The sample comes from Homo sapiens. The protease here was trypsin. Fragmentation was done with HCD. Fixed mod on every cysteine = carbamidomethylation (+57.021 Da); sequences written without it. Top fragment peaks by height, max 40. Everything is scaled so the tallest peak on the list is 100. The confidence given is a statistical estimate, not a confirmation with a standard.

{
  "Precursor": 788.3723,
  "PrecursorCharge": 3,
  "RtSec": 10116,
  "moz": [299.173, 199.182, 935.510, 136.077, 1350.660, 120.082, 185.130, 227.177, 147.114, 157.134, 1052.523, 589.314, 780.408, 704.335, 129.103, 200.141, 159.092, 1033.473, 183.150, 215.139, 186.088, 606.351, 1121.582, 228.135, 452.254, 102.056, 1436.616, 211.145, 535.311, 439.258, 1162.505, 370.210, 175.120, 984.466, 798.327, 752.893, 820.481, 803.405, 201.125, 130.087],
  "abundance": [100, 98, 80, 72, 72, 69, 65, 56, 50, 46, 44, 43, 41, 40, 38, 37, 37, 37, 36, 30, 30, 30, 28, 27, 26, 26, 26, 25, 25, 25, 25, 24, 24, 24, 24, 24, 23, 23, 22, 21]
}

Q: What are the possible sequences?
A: LANLAATICSWEDDVN[Deamidated]HSFAK, 99%

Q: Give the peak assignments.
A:
102.06 → imm(E)
120.08 → imm(F)
129.10 → y1-H2O+
130.09 → y1-NH3+
147.11 → y1+
157.13 → a2+
159.09 → imm(W)
185.13 → b2+
200.14 → y2-H2O+
201.13 → y2-NH3+
299.17 → b3+
370.21 → internal-ANLA
452.25 → y4+
589.31 → y5+
704.34 → y6+
798.33 → y13++
803.41 → y7+
1033.47 → y9+
1162.51 → y10+

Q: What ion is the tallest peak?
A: The ion b3+ accounts for m/z 299.173: the first 3 residues (LAN), charge 1+.

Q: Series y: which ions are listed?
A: y1, y4, y5, y6, y7, y9, y10 and y13.